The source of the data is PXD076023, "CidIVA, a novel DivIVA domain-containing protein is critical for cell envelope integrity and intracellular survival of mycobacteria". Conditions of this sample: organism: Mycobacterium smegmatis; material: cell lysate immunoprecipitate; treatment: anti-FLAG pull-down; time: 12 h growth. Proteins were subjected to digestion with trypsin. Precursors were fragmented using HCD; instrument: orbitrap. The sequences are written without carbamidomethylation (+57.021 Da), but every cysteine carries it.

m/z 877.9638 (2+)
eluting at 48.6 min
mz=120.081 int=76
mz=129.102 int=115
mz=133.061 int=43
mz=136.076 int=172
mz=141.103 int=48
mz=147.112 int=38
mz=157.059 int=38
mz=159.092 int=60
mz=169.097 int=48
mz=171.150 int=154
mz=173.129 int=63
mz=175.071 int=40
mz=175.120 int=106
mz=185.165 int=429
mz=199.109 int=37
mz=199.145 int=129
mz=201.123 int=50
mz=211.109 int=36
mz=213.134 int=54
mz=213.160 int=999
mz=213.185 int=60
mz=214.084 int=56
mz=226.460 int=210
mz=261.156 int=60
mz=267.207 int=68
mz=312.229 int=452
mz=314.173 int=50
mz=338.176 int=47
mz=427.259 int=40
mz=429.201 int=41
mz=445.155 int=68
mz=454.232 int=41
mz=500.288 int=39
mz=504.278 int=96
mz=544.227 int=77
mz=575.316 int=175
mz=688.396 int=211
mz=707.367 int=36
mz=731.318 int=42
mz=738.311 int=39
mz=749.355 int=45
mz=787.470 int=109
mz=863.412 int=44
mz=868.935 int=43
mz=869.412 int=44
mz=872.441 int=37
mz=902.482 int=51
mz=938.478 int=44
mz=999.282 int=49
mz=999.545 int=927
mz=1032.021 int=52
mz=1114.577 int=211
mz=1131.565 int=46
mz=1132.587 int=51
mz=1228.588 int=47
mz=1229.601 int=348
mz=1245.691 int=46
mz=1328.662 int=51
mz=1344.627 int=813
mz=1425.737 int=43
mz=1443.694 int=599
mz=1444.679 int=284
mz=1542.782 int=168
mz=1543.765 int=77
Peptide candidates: {"VLVVDDDPDVLASLER": 0.99}
Modifications: none
Elemental formula: C76H127N19O28
Theoretical neutral mass: 1753.9098 Da
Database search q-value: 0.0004
Measured neutral mass: 1753.913 Da
Stretches of unproven order: V1-L2, S13-E15
Assignments:
mz=120.081 int=76 unknown
mz=129.102 int=115 unknown
mz=133.061 int=43 unknown
mz=136.076 int=172 unknown
mz=141.103 int=48 unknown
mz=147.112 int=38 unknown
mz=157.059 int=38 unknown
mz=159.092 int=60 unknown
mz=169.097 int=48 unknown
mz=171.150 int=154 int. VV-CO
mz=173.129 int=63 int. SL-CO
mz=175.071 int=40 unknown
mz=175.120 int=106 y_1
mz=185.165 int=429 a_2
mz=199.109 int=37 unknown
mz=199.145 int=129 int. VV
mz=201.123 int=50 int. SL
mz=211.109 int=36 unknown
mz=213.134 int=54 unknown
mz=213.160 int=999 b_2
mz=213.185 int=60 unknown
mz=214.084 int=56 unknown
mz=226.460 int=210 unknown
mz=261.156 int=60 unknown
mz=267.207 int=68 unknown
mz=312.229 int=452 b_3
mz=314.173 int=50 int. VVD
mz=338.176 int=47 unknown
mz=427.259 int=40 int. LVVD
mz=429.201 int=41 int. VVDD
mz=445.155 int=68 int. VDDD
mz=454.232 int=41 unknown
mz=500.288 int=39 unknown
mz=504.278 int=96 y_4
mz=544.227 int=77 unknown
mz=575.316 int=175 y_5
mz=688.396 int=211 y_6
mz=707.367 int=36 unknown
mz=731.318 int=42 unknown
mz=738.311 int=39 unknown
mz=749.355 int=45 unknown
mz=787.470 int=109 y_7
mz=863.412 int=44 unknown
mz=868.935 int=43 unknown
mz=869.412 int=44 unknown
mz=872.441 int=37 unknown
mz=902.482 int=51 y_8
mz=938.478 int=44 unknown
mz=999.282 int=49 unknown
mz=999.545 int=927 y_9
mz=1032.021 int=52 unknown
mz=1114.577 int=211 y_10
mz=1131.565 int=46 unknown
mz=1132.587 int=51 unknown
mz=1228.588 int=47 unknown
mz=1229.601 int=348 y_11
mz=1245.691 int=46 unknown
mz=1328.662 int=51 unknown
mz=1344.627 int=813 y_12
mz=1425.737 int=43 unknown
mz=1443.694 int=599 y_13
mz=1444.679 int=284 unknown
mz=1542.782 int=168 y_14
mz=1543.765 int=77 unknown